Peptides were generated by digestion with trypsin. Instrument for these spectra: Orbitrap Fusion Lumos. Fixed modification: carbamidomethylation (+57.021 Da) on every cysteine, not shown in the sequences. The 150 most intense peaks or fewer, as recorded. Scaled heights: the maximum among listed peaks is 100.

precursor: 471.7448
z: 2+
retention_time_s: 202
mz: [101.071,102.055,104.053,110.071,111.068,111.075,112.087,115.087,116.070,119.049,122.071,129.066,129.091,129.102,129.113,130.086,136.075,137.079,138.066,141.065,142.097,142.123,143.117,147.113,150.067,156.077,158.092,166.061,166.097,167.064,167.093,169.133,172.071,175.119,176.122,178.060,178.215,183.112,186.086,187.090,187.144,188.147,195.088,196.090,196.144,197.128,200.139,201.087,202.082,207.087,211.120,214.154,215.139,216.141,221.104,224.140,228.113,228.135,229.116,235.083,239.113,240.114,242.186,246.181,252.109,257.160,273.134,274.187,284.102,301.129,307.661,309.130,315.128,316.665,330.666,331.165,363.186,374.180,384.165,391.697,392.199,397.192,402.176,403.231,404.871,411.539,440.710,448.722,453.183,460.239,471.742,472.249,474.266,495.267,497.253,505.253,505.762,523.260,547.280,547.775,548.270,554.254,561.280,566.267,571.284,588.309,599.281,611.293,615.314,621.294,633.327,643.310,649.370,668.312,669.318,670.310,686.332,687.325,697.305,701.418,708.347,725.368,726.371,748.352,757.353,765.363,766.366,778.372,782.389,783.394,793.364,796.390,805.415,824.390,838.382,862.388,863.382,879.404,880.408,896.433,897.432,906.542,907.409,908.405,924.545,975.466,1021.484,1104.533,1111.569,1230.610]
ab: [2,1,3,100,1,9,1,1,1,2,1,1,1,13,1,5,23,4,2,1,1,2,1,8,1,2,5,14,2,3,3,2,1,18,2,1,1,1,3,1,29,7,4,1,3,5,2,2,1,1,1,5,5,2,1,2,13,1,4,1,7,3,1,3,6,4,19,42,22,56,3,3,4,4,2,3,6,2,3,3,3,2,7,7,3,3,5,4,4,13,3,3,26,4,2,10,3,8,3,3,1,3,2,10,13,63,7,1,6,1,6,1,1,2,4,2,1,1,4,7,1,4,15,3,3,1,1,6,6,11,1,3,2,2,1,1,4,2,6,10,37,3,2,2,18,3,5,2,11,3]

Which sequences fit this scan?
HNSNIMVK
Conf.: 0.99

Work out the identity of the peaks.
- 110.071: imm. H
- 129.102: y1-H2O
- 566.267: b5
- 111.075: imm. H isotope
- 147.113: y1
- 778.372: b7-H2O
- 252.109: b2
- 130.086: y1-NH3
- 697.305: b6
- 453.183: b4
- 472.249: prec++ isotope
- 471.742: prec++
- 104.053: imm. M
- 246.181: y2
- 805.415: y7
- 235.083: b2-NH3